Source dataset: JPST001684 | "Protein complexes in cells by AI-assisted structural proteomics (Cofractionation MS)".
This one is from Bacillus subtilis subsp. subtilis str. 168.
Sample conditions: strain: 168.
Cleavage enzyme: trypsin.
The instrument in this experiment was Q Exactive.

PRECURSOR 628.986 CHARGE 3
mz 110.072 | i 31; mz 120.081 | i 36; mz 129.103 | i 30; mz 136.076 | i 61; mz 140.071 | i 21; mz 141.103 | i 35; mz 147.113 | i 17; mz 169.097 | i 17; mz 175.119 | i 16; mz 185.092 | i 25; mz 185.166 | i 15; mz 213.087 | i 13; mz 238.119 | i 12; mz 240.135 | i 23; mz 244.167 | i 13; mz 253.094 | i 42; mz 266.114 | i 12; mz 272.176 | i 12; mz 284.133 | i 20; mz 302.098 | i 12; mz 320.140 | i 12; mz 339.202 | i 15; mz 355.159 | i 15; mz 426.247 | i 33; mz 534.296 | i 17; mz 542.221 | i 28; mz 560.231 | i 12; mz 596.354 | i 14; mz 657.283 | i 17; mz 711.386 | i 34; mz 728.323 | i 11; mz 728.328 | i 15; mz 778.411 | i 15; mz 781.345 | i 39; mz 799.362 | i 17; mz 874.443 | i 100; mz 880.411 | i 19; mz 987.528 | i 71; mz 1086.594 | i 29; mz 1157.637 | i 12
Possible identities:
- QTAGSDPAAVIYDAVHAAK [very strong]
Modifications: none
Monoisotopic mass: 1883.9377 Da
Intensity explained: 69%
Bonds covered: 10 of 18
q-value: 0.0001
Source protein: Signal recognition particle receptor FtsY (ftsY, P51835)
Residues: 181-199
Taxon: Bacillus subtilis
Observed mass: 1883.936 Da
Fragment annotation: {"110.072": "imm. H", "129.103": "y1-18", "136.076": "imm. Y", "141.103": "int(PA-28)", "147.113": "y1", "169.097": "int(PA)", "213.087": "b2-17", "240.135": "int(PAA)", "339.202": "int(PAAV)", "426.247": "y4", "542.221": "b6-18", "560.231": "b6", "596.354": "y6", "657.283": "b7", "711.386": "y7", "728.323": "b8", "781.345": "b9-18", "799.362": "b9", "874.443": "y8", "880.411": "b10-18", "987.528": "y9", "1086.594": "y10", "1157.637": "y11"}